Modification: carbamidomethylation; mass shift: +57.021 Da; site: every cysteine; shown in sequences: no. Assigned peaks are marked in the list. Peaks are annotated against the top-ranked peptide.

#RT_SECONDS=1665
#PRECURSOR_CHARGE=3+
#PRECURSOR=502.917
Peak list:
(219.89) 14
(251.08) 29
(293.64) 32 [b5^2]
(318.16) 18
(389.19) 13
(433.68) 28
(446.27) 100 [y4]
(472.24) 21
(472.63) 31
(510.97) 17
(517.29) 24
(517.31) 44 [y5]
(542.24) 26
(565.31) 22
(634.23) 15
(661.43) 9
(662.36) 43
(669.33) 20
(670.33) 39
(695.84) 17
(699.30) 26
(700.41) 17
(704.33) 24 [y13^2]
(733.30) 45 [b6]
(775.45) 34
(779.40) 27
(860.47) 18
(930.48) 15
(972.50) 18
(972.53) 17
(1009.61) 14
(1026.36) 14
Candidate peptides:
- VFSHDM[Oxidation]IGSALASR | 0.90
Backbone bonds with an ion: 5 of 13; Neutral mass: 1505.729 Da

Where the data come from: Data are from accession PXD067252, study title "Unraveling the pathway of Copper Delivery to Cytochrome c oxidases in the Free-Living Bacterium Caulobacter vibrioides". Taxon: Caulobacter vibrioides NA1000. Sample details: strain: NA1000; material: whole cells. Digestion of the proteins employed trypsin. Note that the instrument was timsTOF Pro.